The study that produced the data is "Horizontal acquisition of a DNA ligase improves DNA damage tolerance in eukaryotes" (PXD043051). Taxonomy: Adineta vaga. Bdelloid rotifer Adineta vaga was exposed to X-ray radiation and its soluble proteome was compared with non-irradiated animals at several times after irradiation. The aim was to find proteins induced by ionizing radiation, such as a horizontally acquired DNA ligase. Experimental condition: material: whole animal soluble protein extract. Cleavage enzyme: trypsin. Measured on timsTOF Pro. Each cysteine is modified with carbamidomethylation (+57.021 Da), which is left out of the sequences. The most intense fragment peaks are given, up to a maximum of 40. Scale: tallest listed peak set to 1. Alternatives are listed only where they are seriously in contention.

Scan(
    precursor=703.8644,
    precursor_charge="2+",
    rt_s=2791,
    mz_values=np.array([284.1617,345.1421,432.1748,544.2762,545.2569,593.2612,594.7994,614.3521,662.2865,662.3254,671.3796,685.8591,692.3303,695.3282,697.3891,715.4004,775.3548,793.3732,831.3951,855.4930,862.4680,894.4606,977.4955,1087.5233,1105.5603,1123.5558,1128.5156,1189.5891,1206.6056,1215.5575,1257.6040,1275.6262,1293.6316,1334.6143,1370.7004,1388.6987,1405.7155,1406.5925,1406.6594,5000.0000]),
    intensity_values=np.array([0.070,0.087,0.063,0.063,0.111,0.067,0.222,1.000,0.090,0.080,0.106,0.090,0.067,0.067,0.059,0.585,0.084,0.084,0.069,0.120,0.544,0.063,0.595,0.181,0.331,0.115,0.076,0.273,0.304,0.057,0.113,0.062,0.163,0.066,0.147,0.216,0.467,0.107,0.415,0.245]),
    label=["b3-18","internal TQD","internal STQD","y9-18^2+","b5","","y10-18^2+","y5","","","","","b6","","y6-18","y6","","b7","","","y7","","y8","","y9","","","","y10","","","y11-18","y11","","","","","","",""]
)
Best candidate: ISTQDFTPEQIK
Confidence in the match: 99%
Alternatives: none found
Precursor mass error: +3.8 ppm
Share of listed intensity explained: 57%
Precursor neutral mass: 1405.714 Da
Order taken from the database: P8-K12